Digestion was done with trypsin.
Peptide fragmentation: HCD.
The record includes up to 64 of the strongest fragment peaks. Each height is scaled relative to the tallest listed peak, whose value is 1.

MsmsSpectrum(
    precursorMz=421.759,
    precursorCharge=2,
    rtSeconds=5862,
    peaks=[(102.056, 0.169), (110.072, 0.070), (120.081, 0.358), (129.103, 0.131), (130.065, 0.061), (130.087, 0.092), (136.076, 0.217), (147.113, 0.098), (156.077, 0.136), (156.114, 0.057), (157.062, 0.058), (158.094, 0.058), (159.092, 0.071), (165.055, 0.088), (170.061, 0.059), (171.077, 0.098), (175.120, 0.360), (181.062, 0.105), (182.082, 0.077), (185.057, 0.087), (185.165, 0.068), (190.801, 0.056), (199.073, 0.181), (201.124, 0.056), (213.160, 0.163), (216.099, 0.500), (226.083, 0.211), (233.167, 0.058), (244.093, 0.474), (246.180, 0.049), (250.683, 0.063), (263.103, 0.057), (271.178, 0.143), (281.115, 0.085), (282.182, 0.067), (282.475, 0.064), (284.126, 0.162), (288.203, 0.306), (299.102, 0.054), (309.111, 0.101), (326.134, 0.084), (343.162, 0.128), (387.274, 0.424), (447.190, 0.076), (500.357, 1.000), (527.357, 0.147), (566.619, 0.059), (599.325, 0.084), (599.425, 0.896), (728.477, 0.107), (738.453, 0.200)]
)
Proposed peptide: NEVLVLR
Match confidence: high
Modifications: none; Molecular formula: C37H67N11O11; Calculated monoisotopic mass: 841.5022 Da; Explained intensity: 59%; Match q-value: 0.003; Cleavage: one end was not made by the enzyme; Stretches of unproven order: N1-E2
Peak labels: {"immonium E": 102.056, "y1-NH3": 158.094, "y1": 175.120, "int. VL-CO": 185.165, "int. VL": 213.160, "a2": 216.099, "b2-H2O": 226.083, "b2": 244.093, "y4²⁺": 250.683, "y2-NH3": 271.178, "y2": 288.203, "b3-NH3": 326.134, "b3": 343.162, "y3": 387.274, "y4": 500.357, "y5": 599.425}